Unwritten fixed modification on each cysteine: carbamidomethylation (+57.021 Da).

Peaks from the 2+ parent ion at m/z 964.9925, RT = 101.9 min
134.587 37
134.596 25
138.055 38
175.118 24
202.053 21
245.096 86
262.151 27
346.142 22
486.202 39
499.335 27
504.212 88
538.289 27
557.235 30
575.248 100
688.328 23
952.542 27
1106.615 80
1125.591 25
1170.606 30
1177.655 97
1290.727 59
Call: [Acetyl]-AMTTGAIAAM[Oxidation]LSTILYSR
Conf.: 0.90
Molecular formula: C83H141N21O27S2
Mass error: -2.2 ppm
Share of listed intensity explained: 75%
Peak labels: 575.248 is b6 | 1177.655 is y11-CH4SO | 504.212 is b5 | 245.096 is b2 | 1106.615 is y10-CH4SO | 486.202 is b5-H2O | 1170.606 is y10 | 557.235 is b6-H2O | 538.289 is y4 | 262.151 is y2 | 952.542 is y8 | 175.118 is y1 | 688.328 is b7 | 346.142 is b3

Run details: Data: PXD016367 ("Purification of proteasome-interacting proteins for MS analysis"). Organism of origin: Homo sapiens. Conditions of this sample: strain: HCT116; material: cells; genotype: PSMD6-EGFP-3xFLAG knock-in (homozygous); treatment: formaldehyde cross-linking 0.2%; extract: anti-FLAG pull-down, FLAG peptide elution. Proteins were proteolysed with trypsin. The instrument in this experiment was Q Exactive; ions were fragmented by HCD.